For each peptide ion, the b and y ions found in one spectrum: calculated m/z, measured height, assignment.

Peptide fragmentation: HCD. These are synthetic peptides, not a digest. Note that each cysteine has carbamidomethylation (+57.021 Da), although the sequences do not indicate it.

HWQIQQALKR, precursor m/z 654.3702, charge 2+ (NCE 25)
(175.119 20) [y1] (324.146 69) [b2] (416.298 3) [y3] (452.204 10) [b3]
(487.335 3) [y4] (492.801 3) [y8++] (565.288 9) [b4] (585.841 100) [y9++]
(615.394 7) [y5] (743.452 17) [y6] (856.536 25) [y7] (892.442 4) [b7]
(984.595 89) [y8] (1133.621 12) [b9] (1170.674 24) [y9]

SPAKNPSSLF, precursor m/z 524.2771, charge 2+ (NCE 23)
(166.086 100) [y1] (185.092 27) [b2] (256.129 9) [b3] (279.170 55) [y2]
(384.224 18) [b4] (385.196 27) [b8++] (441.738 91) [b9++] (480.761 55) [y9++]
(498.267 18) [b5] (550.287 18) [y5] (664.330 18) [y6] (682.352 18) [b7]
(769.384 91) [b8] (792.425 18) [y7] (863.462 55) [y8] (882.468 64) [b9]

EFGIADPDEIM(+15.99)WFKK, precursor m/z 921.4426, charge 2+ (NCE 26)
(275.208 9) [y2] (277.118 9) [b2] (334.140 32) [b3] (422.276 5) [y3]
(447.224 18) [b4] (518.261 14) [b5] (605.302 27) [y9++] (608.355 9) [y4]
(633.288 32) [b6] (662.816 5) [y10++] (698.334 14) [y11++] (754.876 9) [y12++]
(755.391 14) [y5] (783.387 32) [y13++] (856.921 9) [y14++] (997.518 9) [y7]
(1209.597 100) [y9] (1324.624 32) [y10] (1395.661 45) [y11]

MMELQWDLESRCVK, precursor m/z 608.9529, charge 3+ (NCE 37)
(147.113 50) [y1] (246.181 8) [y2] (263.088 47) [b2] (389.697 6) [y6++]
(392.131 23) [b3] (406.212 12) [y3] (446.239 17) [y7++] (503.753 16) [y8++]
(562.313 9) [y4] (596.793 27) [y9++] (649.345 64) [y5] (660.822 12) [y10++]
(717.364 27) [y11++] (778.388 53) [y6] (781.885 12) [y12++] (847.405 6) [y13++]
(891.472 78) [y7] (1006.499 92) [y8] (1192.578 100) [y9] (1320.636 20) [y10]
(1433.721 6) [y11]

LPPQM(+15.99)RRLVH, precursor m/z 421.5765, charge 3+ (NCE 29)
(156.077 6) [y1] (211.144 6) [b2] (478.266 2) [y7++] (526.793 100) [y8++]
(554.326 1) [b9++] (575.319 47) [y9++]